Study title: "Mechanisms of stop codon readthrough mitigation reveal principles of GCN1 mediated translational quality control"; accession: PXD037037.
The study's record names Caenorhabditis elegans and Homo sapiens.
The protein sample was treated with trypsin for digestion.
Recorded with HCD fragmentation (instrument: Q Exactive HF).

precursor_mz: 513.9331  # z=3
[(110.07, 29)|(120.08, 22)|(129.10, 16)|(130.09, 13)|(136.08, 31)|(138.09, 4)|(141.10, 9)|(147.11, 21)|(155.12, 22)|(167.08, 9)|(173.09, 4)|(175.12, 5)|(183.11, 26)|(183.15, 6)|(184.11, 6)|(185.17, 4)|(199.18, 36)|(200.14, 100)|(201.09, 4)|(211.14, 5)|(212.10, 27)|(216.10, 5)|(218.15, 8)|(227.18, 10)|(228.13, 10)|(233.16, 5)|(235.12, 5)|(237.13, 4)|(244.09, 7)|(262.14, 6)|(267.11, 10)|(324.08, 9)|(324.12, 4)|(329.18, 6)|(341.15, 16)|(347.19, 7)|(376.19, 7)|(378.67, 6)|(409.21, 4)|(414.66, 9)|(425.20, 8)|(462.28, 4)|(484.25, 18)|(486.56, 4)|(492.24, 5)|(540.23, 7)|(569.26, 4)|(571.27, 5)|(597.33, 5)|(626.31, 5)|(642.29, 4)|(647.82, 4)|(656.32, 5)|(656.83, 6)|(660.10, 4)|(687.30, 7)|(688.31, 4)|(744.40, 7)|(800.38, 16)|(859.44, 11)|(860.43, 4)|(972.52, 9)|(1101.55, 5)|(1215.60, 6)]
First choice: NLPNELDFLHEAK (99%)
Precursor error: +3.0 ppm
Intensity explained: 58%
Backbone bonds with an ion: 11 of 12
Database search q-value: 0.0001
Neutral mass: 1538.777 Da
Order not fixed by the main ion series: N1-L2
Annotated peaks: H immonium (110.07) | F immonium (120.08) | y1-H2O (129.10) | y1-NH3 (130.09) | y1 (147.11) | int EA-CO (173.09) | int LP-CO (183.15) | int PN-CO (184.11) | a2 (200.14) | int EA (201.09) | int LP (211.14) | int PN (212.10) | int NE-CO (216.10) | y2 (218.15) | b2 (228.13) | int NE (244.09) | int HE (267.11) | y3-H2O (329.18) | int PNE (341.15) | y3 (347.19) | int LDF (376.19) | y4 (484.25) | int PNELD (569.26) | y5 (597.33) | y11-H2O++ (647.82) | y11++ (656.83) | y6 (744.40) | y7 (859.44) | y8 (972.52) | y9 (1101.55) | y10 (1215.60)